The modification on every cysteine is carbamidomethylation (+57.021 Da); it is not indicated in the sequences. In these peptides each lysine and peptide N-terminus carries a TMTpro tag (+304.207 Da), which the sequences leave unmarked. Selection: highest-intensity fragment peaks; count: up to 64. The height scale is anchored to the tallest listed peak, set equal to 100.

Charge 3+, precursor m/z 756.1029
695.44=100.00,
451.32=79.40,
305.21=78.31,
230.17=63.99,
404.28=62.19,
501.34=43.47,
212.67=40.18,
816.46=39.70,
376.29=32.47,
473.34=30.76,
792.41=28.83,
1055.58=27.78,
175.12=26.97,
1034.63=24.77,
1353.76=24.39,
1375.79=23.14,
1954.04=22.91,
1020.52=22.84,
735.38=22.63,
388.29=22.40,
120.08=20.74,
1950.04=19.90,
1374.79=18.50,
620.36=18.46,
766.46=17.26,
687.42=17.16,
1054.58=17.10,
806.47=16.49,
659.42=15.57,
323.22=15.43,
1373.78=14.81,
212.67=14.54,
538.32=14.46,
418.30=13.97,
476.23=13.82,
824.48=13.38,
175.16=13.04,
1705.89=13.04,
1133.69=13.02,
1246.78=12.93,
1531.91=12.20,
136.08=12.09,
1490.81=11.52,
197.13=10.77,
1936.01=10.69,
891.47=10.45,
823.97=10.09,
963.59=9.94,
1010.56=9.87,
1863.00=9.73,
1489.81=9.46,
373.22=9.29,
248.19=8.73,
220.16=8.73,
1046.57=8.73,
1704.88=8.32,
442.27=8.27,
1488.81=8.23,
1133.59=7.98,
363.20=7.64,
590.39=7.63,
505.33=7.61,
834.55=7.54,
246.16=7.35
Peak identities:
451.32 y1 +K
834.55 y4 +NLR
963.59 y5 +E
1034.63 y6 +A
1133.69 y7 +V
1246.78 y8 +L
1531.91 y11 +GVE
766.46 y11++
823.97 y12++ +D
1863.00 y14 +TD
404.28 b1 +V
505.33 b2 +T
620.36 b3 +D
735.38 b4 +D
792.41 b5 +G
891.47 b6 +V
1020.52 b7 +E
1133.59 b8 +L
590.39 y2-NH3
376.29 a1
305.21 intact tag
824.48 y12++ 13C
Suggested sequence: VTDDGVELVAENLRK - confident
Mods: only the fixed ones; Formula: C86[13C]14H170N22[15N]4O32; Calculated monoisotopic mass: 2265.2826 Da; Intensity explained: 38%; Cleavages seen: 12 of 14; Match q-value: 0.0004; From protein: F-box/LRR-repeat protein 16 (Fbxl16, Q5MJ12); Measured neutral mass: 2265.287 Da

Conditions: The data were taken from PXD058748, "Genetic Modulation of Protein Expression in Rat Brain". Biological source: Rattus norvegicus. Protease used: trypsin. How were the spectra acquired? On Orbitrap Fusion, using HCD.